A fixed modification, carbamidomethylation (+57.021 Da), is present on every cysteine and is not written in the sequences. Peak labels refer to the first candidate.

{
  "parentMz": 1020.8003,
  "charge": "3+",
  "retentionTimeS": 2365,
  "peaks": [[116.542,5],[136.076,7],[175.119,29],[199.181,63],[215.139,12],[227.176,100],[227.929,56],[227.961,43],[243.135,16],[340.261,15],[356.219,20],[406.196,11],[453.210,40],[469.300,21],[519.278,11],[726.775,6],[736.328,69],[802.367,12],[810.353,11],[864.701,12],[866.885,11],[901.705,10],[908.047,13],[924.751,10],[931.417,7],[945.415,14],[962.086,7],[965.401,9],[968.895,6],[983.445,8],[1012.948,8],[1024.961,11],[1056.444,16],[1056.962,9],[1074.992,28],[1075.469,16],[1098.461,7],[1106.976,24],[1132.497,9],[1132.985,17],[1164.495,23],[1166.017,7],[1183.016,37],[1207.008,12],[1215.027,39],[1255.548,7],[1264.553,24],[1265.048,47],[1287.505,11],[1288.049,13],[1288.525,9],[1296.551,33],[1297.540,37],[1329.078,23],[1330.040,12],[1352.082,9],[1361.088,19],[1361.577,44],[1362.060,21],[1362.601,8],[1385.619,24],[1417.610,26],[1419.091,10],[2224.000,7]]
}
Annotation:
* 136.076 = immonium Y
* 175.119 = y1
* 199.181 = a2
* 215.139 = internal-LE-CO
* 227.176 = b2
* 243.135 = internal-LE
* 340.261 = b3
* 356.219 = internal-LLE
* 406.196 = internal-LEY
* 453.210 = y3
* 469.300 = b4
* 736.328 = y6
* 802.367 = y13++
* 866.885 = y14++
* 931.417 = y15++
* 945.415 = y23+++
* 1012.948 = y16++
* 1056.444 = y17++
* 1098.461 = y18-NH3++
* 1106.976 = y18++
* 1132.497 = y19-CH4SO++
* 1164.495 = y19++
* 1183.016 = y20-CH4SO++
* 1215.027 = y20++
* 1264.553 = y21-CH4SO++
* 1265.048 = y21-CH4SO++ iso1
* 1288.049 = y21-NH3++
* 1296.551 = y21++
* 1329.078 = y22-CH4SO++
* 1352.082 = y22-H2O++
* 1361.088 = y22++
* 1385.619 = y23-CH4SO++
* 1417.610 = y23++
Sequences that fit:
1. LLLEYTDTSYEEKRYTM[Oxidation]GDAPDYDR: 99%
Mods: oxidation on M17 | Error: +2.8 ppm | Matched intensity: 64% | Backbone bonds with an ion: 14 of 24 | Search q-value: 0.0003

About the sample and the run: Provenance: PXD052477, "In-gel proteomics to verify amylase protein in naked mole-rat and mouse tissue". Species listed for the study: Mus musculus and Heterocephalus glaber. Proteolytic enzyme: trypsin. Fragment spectra were generated by HCD and measured on Orbitrap Exploris 480.